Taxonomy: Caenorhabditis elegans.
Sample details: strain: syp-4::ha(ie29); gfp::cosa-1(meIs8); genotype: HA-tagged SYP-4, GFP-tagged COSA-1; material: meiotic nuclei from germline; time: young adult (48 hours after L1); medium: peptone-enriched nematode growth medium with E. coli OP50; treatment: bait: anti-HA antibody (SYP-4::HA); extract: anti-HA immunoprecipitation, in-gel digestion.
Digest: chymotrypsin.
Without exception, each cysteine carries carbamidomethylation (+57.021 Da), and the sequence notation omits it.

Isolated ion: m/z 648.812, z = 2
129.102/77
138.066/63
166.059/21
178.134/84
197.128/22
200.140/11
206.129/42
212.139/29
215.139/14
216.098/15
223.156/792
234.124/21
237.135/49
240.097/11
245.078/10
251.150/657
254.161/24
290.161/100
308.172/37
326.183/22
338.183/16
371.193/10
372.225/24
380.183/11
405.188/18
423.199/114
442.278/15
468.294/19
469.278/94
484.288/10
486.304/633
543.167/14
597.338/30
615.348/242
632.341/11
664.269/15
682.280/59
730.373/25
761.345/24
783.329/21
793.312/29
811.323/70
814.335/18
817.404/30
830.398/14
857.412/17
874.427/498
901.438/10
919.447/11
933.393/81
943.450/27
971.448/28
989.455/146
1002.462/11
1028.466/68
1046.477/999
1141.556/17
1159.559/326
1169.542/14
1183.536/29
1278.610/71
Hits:
#1 HLGN(+0.98)GSDEPRTL (99%)
Chemical formula: C53H85N17O21 | Calculated mass: 1295.6106 Da | Explained intensity: 85% | Bond coverage: 8 of 11 | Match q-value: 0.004 | Protein: Cytotoxic granule-associated RNA binding protein tiar-1 (tiar-1, Q95QV8)
What each peak is: {"215.139": "y2-H2O", "223.156": "a2", "245.078": "DE internal", "251.150": "b2", "254.161": "PR internal", "290.161": "b3-H2O", "308.172": "b3", "372.225": "y3-NH3", "405.188": "b4-H2O", "423.199": "b4", "468.294": "y4-H2O", "469.278": "y4-NH3", "486.304": "y4", "597.338": "y5-H2O", "615.348": "y5", "664.269": "b7-H2O", "682.280": "b7", "730.373": "y6", "783.329": "a8", "793.312": "b8-H2O", "811.323": "b8", "817.404": "y7", "874.427": "y8", "971.448": "y9-H2O", "989.455": "y9", "1028.466": "y10-H2O", "1046.477": "y10", "1141.556": "y11-H2O", "1159.559": "y11"}